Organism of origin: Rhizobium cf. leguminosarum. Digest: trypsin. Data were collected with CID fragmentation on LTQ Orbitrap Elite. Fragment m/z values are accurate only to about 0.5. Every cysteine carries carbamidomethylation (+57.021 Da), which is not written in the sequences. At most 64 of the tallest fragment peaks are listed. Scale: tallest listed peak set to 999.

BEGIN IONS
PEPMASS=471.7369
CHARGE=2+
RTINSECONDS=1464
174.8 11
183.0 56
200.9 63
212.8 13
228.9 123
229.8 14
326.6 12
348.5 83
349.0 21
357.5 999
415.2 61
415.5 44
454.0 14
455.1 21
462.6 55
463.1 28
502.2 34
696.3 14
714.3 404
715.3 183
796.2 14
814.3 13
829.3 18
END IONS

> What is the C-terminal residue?
K, that is, lysine.

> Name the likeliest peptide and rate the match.
#1 LDPDHFAK	0.99

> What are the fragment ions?
502.2 y4, 714.3 y6, 357.5 y6(2+), 415.2 y7(2+), 228.9 b2, 796.2 b7, 696.3 y6-H2O, 348.5 y6-H2O(2+), 462.6 p-H2O(2+), 715.3 y6 iso1

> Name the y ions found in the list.
y4, y6 and y7.

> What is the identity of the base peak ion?
The m/z 357.5 peak is y6(2+), meaning the last 6 residues (PDHFAK), charge 2+.

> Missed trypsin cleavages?
None present.

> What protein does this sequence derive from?
mannose-1-phosphate guanylyltransferase (HLI17_26455, A0A7Y2R9R7, Rhizobium laguerreae), residues 727 to 734.